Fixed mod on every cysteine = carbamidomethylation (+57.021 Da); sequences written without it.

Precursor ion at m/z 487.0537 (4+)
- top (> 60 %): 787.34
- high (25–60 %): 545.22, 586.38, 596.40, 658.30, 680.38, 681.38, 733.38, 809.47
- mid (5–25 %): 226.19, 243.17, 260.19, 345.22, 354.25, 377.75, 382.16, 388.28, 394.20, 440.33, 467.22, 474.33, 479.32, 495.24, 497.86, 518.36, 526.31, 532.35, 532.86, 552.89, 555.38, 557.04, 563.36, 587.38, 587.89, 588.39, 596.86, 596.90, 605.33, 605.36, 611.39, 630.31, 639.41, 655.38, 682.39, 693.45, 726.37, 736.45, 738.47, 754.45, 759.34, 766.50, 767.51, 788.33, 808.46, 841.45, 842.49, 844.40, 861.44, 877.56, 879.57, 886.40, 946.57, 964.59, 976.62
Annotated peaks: y2 (260.19); y3 (388.28); y5 (586.38); y7 (754.45); y8 (841.45); y14^2 (767.51); b6 (681.38); b8 (879.57); b8^2 (440.33); b9 (976.62); b10^2 (552.89); b11^2 (596.40); b13^2 (680.38); y6-18 (639.41); y7-18 (736.45); b4-18 (394.20); y2-17 or y4^2 (243.17); y5 isotope (587.38); b6 isotope (682.39)
Peptide: KVAIIRTPPKSPATPKQL
Confidence: 99%
Not ruled out: none
Error: -1.4 ppm
Cleavages seen: 9 of 17
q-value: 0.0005
Precursor neutral mass: 1944.186 Da
Peptide ends: one end was not made by the enzyme
Order not shown by the fragments: K1-I4, I5-R6, T7-P8, P12-A13, T14-P15, Q17-L18

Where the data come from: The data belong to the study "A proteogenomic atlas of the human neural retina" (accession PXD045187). organism=Homo sapiens. Conditions of this sample: material: neural retina; clinical group: healthy (no visual impairment). Digest: chymotrypsin. Instrument | timsTOF Pro 2. Expect fragment mass errors of up to 0.5 m/z.